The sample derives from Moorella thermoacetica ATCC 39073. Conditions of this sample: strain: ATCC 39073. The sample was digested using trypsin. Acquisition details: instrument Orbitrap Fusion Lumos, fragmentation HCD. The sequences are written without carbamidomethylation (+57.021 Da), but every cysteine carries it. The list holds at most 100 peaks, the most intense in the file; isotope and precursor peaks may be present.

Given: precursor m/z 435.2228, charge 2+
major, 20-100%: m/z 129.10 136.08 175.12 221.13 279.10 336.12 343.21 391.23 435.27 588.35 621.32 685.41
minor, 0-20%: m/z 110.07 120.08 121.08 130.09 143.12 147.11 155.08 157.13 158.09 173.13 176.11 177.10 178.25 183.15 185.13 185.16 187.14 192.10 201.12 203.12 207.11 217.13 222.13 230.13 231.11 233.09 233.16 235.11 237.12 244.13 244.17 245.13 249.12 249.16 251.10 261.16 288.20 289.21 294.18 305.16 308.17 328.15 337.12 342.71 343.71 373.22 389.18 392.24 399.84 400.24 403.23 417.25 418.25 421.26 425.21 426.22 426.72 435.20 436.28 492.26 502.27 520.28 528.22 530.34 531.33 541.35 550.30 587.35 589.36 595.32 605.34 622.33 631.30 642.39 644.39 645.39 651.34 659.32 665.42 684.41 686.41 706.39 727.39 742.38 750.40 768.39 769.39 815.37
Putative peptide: TFTEPFK 0.99
Modifications: none
Formula: C42H60N8O12
Precursor mass error: -2.3 ppm
Backbone bonds with an ion: 6 of 6
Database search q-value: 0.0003
Neutral mass: 868.431 Da
Order taken from the database: none
Marked peaks: 147.11: y1 +K | 294.18: y2 +F | 391.23: y3 +P | 520.28: y4 +E | 621.32: y5 +T | 768.39: y6 +F | 249.12: b2 +TF | 129.10: y1-H2O | 130.09: y1-NH3 | 373.22: y3-H2O | 502.27: y4-H2O | 231.11: b2-H2O | 221.13: a2 | 328.15: int(TEP) | 120.08: imm(F) | 121.08: imm(F) iso1 | 222.13: a2 iso1 | 392.24: y3 iso1 | 622.33: y5 iso1 | 769.39: y6 iso1